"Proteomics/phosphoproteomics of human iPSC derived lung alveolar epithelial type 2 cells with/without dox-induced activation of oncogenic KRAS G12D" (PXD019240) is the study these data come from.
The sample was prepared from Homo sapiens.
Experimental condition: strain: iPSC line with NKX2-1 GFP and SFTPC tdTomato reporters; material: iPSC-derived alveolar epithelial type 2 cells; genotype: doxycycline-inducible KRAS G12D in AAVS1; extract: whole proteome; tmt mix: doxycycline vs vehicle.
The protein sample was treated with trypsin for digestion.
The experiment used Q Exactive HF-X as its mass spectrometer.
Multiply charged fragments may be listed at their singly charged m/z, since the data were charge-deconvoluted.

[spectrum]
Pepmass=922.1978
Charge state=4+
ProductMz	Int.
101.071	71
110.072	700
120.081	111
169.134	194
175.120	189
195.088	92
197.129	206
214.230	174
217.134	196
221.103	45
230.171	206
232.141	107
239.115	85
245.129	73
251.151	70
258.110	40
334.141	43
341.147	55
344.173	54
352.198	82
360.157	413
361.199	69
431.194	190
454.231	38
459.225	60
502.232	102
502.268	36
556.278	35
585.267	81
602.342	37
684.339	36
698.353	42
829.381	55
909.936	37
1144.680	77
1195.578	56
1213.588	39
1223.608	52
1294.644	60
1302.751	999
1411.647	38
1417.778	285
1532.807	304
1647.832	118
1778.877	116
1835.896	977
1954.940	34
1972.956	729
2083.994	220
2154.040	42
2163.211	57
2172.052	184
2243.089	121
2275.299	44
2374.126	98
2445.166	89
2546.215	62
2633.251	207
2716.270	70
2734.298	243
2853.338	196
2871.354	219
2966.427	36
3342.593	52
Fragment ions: 175.120 -> y1 +R, 361.199 -> y2 +W, 602.342 -> y4 +QI, 1144.680 -> y7 +GQK[TMT6plex], 1302.751 -> y9 +GT, 1417.778 -> y10 +D, 1532.807 -> y11 +D, 1647.832 -> y12 +D, 1778.877 -> y13 +M, 1835.896 -> y14 +G, 1972.956 -> y15 +H, 2172.052 -> y17 +AQ, 2243.089 -> y18 +A, 2374.126 -> y19 +M, 2445.166 -> y20 +A, 2546.215 -> y21 +T, 2633.251 -> y22 +S, 2734.298 -> y23 +T, 2871.354 -> y24 +H, 3342.593 -> y29, 197.129 -> b2 +VP, 459.225 -> b4 +FD, 344.173 -> y2-NH3, 909.936 -> y14-NH3^2+, 1954.940 -> y15-H2O, 2083.994 -> y16-NH3, 2154.040 -> y17-H2O, 2716.270 -> y23-H2O, 2853.338 -> y24-H2O, 2966.427 -> y25-H2O, 684.339 -> b7-H2O, 1223.608 -> b12-H2O, 1294.644 -> b13-H2O, 169.134 -> a2, 195.088 -> HG internal, 217.134 -> PF-CO internal, 221.103 -> HT-H2O internal, 239.115 -> HT internal, 245.129 -> PF internal, 251.151 -> LH internal, 258.110 -> DAA internal, 334.141 -> FDA internal, 352.198 -> TLH internal, 360.157 -> PFD internal, 431.194 -> PFDA internal, 502.232 -> PFDAA internal, 101.071 -> imm Q, 110.072 -> imm H, 120.081 -> imm F, 230.171 -> cleaved tag
Sequences that fit: {"VPFDAATLHTSTAMAAQHGMDDDGTGQK[TMT6plex]QIWR": "secure"}
Modified residues: a TMT 6/10/11-plex tag on K28 | Formula: C155[13C]4H246N45[15N]O51S2 | Monoisotopic mass: 3684.7616 Da | Explained intensity: 91% | Cleavages seen: 22 of 31 | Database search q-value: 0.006 | From protein: Gelsolin (GSN, P06396) | Protein positions: 420-451 | Organism: Homo sapiens | Residues the ladder does not order: V1-P2, A5-L8, A16-Q17, G24-T25, G26-K28, Q29-I30